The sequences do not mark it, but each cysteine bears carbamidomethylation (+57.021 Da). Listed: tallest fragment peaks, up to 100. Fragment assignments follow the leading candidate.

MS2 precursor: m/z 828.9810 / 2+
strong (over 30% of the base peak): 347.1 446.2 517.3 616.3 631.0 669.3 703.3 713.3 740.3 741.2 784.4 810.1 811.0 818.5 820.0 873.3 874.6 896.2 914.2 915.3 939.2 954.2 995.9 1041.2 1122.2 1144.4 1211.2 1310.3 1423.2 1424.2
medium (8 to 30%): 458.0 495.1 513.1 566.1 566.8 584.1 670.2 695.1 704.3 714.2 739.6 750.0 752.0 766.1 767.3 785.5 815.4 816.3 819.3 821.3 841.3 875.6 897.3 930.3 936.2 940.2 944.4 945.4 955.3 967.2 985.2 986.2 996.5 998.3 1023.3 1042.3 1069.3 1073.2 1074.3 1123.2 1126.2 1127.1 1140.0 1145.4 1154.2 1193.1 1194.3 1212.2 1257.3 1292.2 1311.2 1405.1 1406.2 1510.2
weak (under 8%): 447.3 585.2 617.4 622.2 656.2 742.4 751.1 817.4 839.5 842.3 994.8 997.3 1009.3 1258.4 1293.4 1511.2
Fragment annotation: 347.1 [y3 +LSK], 446.2 [y4 +V], 517.3 [y5 +A], 616.3 [y6 +V], 703.3 [y7 +S], 816.3 [y8 +L], 873.3 [y9 +G], 944.4 [y10 +A], 1073.2 [y11 +E], 1144.4 [y12 +A], 750.0 [y15 2+ +LQL], 513.1 [b5], 584.1 [b6 +A], 713.3 [b7 +E], 784.4 [b8 +A], 841.3 [b9 +G], 954.2 [b10 +L], 1041.2 [b11 +S], 495.1 [b5-H2O], 566.1 [b6-H2O], 695.1 [b7-H2O], 936.2 [b10-H2O], 1023.3 [b11-H2O], 820.0 [precursor-H2O 2+], 447.3 [y4 13C], 617.4 [y6 13C], 704.3 [y7 13C], 714.2 [b7 13C], 785.5 [b8 13C], 817.4 [y8 13C], 842.3 [b9 13C], 945.4 [y10 13C], 955.3 [b10 13C], 1042.3 [b11 13C], 1074.3 [y11 13C], 1145.4 [y12 13C]
First choice: ASLQLAEAGLSVAVLSK
Certainty: 99%
Modified residues: none; Formula: C73H129N19O24; Theoretical neutral mass: 1655.9458 Da; Matched intensity: 41%; Bonds covered: 11 of 16; Neutral mass: 1655.947 Da; Order taken from the database: A1-S2, L3-L5, L15-K17

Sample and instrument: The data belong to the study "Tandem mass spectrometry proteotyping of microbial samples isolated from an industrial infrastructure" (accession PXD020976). Proteins were digested with trypsin. Data were collected on LTQ Orbitrap. Fragment m/z values are accurate only to about 0.5.